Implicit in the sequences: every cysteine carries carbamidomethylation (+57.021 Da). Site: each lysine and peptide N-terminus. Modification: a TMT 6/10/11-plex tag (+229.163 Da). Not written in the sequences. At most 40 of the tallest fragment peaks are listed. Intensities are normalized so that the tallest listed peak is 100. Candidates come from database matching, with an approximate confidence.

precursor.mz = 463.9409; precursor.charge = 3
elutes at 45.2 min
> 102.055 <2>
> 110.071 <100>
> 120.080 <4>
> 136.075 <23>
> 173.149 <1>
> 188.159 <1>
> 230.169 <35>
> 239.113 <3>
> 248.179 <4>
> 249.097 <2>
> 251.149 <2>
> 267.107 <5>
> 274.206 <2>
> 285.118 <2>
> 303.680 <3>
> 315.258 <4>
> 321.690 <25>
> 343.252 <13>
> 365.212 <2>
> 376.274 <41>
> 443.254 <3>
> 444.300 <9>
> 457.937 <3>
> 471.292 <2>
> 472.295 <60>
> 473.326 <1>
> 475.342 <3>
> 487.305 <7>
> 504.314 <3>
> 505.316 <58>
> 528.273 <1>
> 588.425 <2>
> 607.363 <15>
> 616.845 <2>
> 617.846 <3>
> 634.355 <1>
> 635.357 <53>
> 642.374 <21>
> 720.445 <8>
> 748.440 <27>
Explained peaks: 376.27 (y1+ +K), 505.32 (y2+ +E), 642.37 (y3+ +H), 321.69 (y3++), 343.25 (b1+ +L), 472.30 (b2+ +E), 635.36 (b3+ +Y), 748.44 (b4+ +L), 443.25 (b5++ +H), 487.31 (y2-H2O+), 315.26 (a1+), 444.30 (a2+), 607.36 (a3+), 720.45 (a4+), 457.94 (precursor-H2O+++), 239.11 (HE-CO internal), 249.10 (HE-H2O internal), 251.15 (LH internal), 267.11 (HE internal), 102.06 (imm. E), 110.07 (imm. H), 136.08 (imm. Y), 230.17 (cleaved tag)
Top candidate: LEYLHEK
Posterior probability: 99%
Other candidates: n/a
Elemental formula: C59[13C]8H106N12[15N]2O17 | Error: -4.4 ppm | Intensity explained: 93% | Cleavages seen: 6 of 6 | Measured neutral mass: 1388.801 Da | Residues the ladder does not order: none

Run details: Sample origin: Mus musculus. The sample: material: CD4+ T cell blasts; extract: streptavidin affinity purification; mixed: p110δ-AviTag vs control pull-down, unstimulated vs TCR-stimulated. Proteolytic enzyme: trypsin. The measurements used Q Exactive Plus as the mass spectrometer and HCD for fragmentation.